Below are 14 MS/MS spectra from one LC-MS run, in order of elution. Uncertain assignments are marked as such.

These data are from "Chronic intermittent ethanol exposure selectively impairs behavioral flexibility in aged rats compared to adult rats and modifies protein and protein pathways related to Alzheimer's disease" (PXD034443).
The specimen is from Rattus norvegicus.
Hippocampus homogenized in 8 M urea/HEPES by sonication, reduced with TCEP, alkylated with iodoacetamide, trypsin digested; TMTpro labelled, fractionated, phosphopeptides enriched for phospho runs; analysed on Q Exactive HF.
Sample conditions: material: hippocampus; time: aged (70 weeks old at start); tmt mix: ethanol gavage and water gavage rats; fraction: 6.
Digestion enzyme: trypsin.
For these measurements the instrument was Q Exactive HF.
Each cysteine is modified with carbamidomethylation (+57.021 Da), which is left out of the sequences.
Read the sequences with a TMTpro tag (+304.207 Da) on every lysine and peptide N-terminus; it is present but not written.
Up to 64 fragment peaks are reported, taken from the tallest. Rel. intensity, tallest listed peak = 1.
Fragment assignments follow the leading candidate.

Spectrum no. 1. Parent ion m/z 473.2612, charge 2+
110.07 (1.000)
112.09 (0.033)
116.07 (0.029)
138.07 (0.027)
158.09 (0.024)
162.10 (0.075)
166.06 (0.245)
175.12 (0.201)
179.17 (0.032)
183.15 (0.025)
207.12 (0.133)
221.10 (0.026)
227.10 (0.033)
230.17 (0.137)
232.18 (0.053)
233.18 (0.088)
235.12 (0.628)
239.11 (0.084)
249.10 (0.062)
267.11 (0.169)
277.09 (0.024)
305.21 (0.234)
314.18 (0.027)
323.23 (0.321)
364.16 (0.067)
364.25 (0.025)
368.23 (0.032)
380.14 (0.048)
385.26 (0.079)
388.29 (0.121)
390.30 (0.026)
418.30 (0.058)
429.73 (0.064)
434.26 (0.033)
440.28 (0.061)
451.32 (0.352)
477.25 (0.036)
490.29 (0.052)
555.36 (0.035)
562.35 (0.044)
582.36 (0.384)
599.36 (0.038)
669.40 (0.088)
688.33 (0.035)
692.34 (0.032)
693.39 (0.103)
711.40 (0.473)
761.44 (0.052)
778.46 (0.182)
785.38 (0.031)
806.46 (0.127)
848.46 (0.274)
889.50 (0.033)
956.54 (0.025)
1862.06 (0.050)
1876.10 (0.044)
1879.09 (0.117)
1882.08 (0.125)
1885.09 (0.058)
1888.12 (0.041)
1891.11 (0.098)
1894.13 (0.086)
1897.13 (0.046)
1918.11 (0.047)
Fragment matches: -
Candidate: none found

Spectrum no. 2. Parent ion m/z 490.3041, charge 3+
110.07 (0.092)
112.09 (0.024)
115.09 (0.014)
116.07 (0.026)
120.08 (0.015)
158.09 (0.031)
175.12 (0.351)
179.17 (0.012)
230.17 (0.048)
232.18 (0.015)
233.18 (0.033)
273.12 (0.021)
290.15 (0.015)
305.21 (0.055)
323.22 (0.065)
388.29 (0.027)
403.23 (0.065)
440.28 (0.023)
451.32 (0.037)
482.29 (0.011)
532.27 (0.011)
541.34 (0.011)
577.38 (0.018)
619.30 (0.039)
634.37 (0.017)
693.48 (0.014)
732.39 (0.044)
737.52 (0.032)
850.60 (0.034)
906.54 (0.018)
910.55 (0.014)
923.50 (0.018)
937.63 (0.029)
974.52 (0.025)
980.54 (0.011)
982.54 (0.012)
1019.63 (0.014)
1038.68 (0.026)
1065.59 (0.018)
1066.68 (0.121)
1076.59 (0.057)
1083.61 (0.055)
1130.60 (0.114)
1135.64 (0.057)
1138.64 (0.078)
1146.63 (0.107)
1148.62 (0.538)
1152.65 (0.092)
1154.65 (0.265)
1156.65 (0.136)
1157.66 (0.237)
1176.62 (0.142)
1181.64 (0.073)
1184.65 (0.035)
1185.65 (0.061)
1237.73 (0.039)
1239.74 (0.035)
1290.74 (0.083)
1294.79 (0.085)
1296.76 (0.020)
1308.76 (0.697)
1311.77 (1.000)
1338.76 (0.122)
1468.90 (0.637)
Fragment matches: 175.12 = y1 +R | 290.15 = y2 +D | 403.23 = y3 +L | 532.27 = y4 +E | 619.30 = y5 +S | 732.39 = y6 +I | 737.52 = b1 +K | 850.60 = b2 +I | 937.63 = b3 +S | 1066.68 = b4 +E | 1294.79 = b6 +LD | 158.09 = y1-17 | 273.12 = y2-17 | 1038.68 = a4 | 1468.90 = parent | 112.09 = imm R-17 | 305.21 = whole tag
Candidate: KISELDR
Certainty: 90%

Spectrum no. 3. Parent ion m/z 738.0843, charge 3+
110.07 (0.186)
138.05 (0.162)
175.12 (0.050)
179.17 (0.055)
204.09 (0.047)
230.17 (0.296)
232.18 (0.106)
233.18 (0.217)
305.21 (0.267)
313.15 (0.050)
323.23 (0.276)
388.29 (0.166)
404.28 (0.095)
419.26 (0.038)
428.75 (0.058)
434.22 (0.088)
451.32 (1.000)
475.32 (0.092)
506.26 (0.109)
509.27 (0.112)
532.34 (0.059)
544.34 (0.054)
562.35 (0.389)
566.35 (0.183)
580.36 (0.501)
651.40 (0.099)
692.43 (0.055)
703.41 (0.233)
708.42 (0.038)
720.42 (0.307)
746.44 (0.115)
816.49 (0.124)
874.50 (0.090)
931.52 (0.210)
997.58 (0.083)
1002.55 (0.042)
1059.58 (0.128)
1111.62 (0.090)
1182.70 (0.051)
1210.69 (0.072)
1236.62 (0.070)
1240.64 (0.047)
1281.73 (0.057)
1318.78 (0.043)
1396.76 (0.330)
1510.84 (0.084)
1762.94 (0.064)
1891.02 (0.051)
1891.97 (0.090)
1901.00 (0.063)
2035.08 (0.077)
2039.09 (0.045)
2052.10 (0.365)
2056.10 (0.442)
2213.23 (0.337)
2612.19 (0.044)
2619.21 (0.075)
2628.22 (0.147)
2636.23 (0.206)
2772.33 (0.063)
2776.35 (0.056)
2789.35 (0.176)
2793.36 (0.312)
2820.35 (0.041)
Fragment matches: -
Candidate: not identified

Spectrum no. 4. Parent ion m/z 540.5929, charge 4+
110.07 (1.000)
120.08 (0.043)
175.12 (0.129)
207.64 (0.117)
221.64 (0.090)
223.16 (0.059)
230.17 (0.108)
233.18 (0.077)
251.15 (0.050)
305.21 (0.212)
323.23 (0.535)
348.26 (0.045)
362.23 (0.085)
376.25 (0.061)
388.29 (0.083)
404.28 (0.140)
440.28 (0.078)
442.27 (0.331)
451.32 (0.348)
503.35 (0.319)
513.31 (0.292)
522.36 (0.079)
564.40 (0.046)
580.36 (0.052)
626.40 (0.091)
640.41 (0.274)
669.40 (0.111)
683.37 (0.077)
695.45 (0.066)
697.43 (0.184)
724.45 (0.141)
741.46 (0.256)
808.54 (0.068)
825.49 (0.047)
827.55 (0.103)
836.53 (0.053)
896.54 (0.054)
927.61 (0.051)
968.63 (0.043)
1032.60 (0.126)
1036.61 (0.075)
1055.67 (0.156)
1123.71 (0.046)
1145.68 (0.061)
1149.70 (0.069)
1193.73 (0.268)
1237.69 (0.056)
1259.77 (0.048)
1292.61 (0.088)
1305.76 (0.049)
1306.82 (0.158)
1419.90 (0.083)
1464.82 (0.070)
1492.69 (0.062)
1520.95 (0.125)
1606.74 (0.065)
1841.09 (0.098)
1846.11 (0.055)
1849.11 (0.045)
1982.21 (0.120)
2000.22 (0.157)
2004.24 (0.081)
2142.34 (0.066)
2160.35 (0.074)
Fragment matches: -
Candidate: none found

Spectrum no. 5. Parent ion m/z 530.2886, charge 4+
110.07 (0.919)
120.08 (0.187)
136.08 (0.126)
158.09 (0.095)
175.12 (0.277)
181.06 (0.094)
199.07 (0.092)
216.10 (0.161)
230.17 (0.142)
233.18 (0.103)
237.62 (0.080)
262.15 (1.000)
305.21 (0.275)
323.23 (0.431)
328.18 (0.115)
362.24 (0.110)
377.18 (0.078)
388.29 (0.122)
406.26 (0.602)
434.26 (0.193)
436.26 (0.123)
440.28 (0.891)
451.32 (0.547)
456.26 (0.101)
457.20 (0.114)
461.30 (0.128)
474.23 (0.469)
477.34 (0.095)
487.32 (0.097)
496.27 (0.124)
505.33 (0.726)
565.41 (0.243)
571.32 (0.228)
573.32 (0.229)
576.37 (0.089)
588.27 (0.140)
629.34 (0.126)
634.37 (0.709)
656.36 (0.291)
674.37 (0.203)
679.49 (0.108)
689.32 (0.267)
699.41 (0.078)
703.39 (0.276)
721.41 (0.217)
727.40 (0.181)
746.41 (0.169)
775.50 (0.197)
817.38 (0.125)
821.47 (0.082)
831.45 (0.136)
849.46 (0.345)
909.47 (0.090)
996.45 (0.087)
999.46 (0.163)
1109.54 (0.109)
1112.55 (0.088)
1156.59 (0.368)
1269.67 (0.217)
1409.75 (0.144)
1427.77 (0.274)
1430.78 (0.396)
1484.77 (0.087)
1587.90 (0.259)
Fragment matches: -
Candidate: no confident match

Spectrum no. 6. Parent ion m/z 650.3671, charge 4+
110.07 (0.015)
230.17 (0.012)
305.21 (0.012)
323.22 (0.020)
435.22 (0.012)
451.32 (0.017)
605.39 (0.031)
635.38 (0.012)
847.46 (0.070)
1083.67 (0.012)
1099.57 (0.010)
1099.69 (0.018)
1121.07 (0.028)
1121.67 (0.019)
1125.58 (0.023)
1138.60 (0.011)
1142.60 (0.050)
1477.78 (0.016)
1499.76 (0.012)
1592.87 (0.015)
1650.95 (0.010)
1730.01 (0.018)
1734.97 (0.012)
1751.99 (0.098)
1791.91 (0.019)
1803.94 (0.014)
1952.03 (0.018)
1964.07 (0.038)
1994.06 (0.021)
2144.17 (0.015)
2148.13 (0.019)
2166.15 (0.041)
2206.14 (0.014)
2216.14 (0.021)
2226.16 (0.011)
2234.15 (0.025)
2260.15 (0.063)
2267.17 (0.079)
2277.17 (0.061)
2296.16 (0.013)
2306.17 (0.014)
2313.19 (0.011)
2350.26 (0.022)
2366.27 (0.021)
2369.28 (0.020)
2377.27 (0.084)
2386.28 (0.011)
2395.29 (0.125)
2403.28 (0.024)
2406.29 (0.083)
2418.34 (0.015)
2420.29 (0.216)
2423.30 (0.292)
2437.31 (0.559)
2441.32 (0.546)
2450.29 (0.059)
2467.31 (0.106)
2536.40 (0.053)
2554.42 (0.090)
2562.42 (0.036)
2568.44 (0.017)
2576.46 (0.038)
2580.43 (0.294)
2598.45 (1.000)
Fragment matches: -
Candidate: no confident match

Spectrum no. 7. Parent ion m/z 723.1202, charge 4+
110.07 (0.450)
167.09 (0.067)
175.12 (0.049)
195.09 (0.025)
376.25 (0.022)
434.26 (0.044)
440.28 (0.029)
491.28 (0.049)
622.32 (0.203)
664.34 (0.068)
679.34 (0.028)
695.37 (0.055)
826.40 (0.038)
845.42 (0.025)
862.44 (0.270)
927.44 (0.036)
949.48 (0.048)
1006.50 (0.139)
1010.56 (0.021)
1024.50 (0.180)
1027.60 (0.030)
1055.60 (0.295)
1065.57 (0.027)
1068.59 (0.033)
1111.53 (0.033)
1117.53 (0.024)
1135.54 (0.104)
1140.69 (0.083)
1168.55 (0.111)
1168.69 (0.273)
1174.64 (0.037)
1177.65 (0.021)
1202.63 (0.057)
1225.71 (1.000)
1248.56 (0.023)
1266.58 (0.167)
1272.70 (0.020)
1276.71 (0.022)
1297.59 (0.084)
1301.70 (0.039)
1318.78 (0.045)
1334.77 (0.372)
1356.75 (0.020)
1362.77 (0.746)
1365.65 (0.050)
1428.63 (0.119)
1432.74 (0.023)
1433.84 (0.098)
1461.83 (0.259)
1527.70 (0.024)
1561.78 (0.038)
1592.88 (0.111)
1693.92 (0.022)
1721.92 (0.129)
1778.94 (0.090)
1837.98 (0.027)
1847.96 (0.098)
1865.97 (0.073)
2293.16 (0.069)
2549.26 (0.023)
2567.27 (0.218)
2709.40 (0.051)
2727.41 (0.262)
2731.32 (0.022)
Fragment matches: -
Candidate: none found

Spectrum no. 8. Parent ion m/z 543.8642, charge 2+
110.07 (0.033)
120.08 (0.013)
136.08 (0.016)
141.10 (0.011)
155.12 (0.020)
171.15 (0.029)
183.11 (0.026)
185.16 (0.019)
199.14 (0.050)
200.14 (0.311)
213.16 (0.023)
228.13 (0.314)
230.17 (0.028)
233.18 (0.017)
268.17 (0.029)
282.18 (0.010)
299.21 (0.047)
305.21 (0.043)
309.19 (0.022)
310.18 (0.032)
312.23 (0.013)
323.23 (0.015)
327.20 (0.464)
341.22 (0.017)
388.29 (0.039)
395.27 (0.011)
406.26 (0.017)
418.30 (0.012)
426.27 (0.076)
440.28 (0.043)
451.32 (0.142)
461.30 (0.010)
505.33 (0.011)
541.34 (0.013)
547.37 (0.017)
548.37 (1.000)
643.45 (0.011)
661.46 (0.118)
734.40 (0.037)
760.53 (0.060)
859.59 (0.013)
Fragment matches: -
Candidate: unassigned

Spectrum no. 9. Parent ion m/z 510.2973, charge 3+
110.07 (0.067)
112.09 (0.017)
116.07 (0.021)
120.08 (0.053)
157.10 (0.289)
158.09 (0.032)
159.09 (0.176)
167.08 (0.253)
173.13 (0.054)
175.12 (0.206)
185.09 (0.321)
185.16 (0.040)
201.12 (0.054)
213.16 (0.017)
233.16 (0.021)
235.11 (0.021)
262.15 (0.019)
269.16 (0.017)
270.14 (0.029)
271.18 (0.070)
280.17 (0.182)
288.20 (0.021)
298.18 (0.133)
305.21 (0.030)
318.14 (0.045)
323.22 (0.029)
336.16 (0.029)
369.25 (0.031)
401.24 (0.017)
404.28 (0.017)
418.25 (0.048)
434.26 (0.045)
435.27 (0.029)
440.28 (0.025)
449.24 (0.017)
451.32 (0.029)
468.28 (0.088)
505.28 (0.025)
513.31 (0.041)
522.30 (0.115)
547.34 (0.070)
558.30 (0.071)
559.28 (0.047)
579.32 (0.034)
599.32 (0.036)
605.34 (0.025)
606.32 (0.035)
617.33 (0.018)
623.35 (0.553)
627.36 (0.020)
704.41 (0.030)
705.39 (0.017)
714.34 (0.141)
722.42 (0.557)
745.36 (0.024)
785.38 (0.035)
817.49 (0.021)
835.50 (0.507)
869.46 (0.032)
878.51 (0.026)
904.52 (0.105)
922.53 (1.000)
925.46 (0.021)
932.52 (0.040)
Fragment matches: 175.12 = y1 +R | 513.31 = y4 +PLQ | 627.36 = y5 +N | 869.46 = y9 | 434.26 = b1 +E | 547.34 = b2 +L | 158.09 = y1-17 | 112.09 = imm R-17 | 305.21 = whole tag
Candidate: ELLGGGANPLQR
Certainty: 85%
Also possible: other, probability 15%

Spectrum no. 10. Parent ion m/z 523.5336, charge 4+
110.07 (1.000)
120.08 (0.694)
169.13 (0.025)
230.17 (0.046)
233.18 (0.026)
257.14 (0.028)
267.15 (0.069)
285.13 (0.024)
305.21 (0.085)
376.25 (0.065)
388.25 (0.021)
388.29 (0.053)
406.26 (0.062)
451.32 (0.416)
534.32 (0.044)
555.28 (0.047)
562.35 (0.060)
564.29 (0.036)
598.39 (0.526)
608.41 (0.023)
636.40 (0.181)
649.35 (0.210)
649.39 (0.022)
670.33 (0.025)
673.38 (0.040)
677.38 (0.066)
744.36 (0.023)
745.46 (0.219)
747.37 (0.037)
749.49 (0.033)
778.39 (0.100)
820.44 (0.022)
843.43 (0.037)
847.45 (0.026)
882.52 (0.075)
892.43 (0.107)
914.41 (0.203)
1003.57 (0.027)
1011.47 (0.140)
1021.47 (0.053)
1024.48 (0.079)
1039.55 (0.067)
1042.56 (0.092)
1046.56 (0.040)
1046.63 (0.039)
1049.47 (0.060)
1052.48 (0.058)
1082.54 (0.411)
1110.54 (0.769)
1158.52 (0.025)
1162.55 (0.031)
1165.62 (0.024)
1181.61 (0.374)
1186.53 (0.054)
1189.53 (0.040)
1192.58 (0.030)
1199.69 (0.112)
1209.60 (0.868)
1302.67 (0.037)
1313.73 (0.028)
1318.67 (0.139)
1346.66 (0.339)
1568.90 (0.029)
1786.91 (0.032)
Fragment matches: -
Candidate: no confident match

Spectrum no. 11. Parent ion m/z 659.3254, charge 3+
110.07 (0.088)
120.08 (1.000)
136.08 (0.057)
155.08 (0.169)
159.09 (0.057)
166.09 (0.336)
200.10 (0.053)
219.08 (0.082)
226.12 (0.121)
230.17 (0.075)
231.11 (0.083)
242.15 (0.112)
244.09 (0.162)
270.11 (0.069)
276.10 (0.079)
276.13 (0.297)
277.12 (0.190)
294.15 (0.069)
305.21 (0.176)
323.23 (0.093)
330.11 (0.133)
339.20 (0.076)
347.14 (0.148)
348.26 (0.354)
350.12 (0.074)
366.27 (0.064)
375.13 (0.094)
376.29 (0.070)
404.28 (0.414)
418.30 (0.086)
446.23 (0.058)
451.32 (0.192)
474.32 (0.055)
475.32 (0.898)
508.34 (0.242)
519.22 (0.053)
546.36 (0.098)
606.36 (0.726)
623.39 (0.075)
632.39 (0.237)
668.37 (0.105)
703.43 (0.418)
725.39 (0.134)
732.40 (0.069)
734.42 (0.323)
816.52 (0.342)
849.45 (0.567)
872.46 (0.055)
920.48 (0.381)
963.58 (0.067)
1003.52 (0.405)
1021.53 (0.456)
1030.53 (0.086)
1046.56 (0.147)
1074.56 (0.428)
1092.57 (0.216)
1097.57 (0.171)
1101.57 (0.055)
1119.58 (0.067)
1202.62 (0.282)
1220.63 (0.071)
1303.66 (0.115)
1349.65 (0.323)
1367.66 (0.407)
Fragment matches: -
Candidate: none found

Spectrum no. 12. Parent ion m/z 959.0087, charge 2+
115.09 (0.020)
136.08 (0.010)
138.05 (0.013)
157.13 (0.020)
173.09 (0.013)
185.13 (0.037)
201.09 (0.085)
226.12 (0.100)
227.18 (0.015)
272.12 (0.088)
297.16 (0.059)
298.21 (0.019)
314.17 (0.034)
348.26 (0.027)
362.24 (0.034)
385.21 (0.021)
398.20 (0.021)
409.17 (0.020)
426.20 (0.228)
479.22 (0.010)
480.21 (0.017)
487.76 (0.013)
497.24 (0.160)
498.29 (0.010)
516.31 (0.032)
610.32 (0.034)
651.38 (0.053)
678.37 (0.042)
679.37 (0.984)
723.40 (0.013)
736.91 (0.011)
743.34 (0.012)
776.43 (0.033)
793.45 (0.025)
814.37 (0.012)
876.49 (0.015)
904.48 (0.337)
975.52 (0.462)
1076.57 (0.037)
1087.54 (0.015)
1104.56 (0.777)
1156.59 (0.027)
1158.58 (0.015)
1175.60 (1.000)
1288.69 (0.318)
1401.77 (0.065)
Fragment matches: -
Candidate: not identified

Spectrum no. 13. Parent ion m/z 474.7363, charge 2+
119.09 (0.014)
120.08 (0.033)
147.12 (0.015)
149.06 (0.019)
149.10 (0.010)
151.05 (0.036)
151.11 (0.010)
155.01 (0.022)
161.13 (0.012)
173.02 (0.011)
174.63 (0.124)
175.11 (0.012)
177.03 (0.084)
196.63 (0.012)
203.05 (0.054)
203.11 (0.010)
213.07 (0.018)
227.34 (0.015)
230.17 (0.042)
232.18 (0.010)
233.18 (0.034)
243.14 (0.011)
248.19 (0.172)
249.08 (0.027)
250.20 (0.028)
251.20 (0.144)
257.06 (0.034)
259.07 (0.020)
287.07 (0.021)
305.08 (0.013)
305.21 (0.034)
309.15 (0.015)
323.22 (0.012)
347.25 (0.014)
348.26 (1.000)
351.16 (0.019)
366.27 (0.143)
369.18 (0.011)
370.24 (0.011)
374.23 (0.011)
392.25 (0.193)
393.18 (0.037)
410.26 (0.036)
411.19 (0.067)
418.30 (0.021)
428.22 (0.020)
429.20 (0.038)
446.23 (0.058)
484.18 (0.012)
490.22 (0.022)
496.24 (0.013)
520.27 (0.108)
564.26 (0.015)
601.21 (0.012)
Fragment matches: -
Candidate: unassigned

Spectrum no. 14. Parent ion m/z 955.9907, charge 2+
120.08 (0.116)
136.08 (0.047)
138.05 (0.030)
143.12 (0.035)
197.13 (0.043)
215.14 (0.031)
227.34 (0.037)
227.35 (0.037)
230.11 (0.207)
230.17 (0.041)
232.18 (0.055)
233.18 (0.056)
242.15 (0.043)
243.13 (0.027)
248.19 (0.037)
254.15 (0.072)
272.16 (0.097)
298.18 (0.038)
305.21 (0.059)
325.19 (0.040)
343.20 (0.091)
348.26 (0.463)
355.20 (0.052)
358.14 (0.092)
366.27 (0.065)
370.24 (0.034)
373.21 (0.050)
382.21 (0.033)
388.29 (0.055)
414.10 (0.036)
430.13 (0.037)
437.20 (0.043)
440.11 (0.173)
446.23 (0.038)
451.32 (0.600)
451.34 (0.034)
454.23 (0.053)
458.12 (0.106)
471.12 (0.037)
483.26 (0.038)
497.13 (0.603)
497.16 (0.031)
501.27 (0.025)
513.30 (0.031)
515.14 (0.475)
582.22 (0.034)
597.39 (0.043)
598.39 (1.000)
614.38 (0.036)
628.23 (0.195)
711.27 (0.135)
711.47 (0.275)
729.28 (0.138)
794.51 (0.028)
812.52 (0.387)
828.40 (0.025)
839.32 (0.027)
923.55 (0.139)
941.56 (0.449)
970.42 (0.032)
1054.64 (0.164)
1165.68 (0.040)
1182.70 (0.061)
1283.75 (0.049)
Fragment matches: -
Candidate: unassigned